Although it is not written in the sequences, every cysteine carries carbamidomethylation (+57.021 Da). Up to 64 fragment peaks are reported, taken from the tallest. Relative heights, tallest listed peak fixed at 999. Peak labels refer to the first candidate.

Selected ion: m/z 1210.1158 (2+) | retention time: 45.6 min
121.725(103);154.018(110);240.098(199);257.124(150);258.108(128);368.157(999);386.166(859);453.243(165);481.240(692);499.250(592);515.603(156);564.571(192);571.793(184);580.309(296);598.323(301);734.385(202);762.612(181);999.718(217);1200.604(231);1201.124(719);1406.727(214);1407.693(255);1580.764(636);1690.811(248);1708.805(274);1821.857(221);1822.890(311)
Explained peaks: 734.385: y6, 1580.764: y15, 1708.805: y16, 1821.857: y17, 258.108: b2, 386.166: b3, 499.250: b4, 598.323: b5, 1690.811: y16-H2O, 240.098: b2-H2O, 368.157: b3-H2O, 481.240: b4-H2O, 580.309: b5-H2O, 257.124: internal QQ
Ranked matches:
* EQQIVIQSSGGLSKDDIEN[+0.9840]MVK [tentative, 55%]
* EQQIVIQSSGGLSKDDIENMVK isolated at M+1 [doubtful, 30%]
Either deamidation, or the instrument picked a heavier isotope.
Source protein: Stress-70 protein, mitochondrial (HSPA9, P38646) | Residues: 542-563 | Protein's organism: Homo sapiens | Neutral mass: 2418.217 Da

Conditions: The sample originates from Homo sapiens. Peptides were generated by digestion with trypsin. Fragmented by HCD.